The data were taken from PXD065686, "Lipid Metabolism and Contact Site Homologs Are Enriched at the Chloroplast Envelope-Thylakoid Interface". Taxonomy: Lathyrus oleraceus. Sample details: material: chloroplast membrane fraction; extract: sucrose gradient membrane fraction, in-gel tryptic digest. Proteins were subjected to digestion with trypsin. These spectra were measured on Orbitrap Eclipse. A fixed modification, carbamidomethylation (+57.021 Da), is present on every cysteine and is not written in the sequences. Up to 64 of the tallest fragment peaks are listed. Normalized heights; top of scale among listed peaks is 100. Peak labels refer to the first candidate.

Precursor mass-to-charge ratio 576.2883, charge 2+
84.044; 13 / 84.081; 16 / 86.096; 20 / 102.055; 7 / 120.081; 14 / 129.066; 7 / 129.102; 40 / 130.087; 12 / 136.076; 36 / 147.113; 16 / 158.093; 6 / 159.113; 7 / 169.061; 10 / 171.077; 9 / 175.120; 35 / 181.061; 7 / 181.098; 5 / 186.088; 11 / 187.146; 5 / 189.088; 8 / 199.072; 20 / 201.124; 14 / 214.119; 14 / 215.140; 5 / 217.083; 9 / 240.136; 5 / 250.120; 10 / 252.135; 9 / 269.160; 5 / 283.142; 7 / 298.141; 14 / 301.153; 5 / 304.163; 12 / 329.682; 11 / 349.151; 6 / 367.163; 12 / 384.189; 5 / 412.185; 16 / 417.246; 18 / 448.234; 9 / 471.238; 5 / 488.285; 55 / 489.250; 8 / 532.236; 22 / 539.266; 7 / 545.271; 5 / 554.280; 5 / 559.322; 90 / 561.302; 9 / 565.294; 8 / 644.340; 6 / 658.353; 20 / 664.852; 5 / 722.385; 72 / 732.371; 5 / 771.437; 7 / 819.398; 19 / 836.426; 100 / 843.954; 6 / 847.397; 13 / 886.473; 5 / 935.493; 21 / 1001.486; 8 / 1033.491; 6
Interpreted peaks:
y1	175.12
y2	304.16
y3	417.25
y4	488.29
y5	559.32
y6	722.39
y7	836.43
y8	935.49
b2	217.08
y1-NH3	158.09
y7-NH3	819.40
b2-H2O	199.07
b3-H2O	298.14
b4-H2O	412.19
a1	102.06
a2	189.09
internal VN	214.12
internal SVN-H2O	283.14
internal SVN	301.15
internal NYA	349.15
Imm-E-H2O	84.04
Imm-L/I	86.10
Imm-Y	136.08
Likeliest peptide: ESVNYAALER
Posterior probability: 0.99
Molecular formula: C49H78N14O18
Mass error: +0.2 ppm
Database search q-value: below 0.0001
Observed mass: 1150.562 Da
Residues whose order the peaks leave open: E1-S2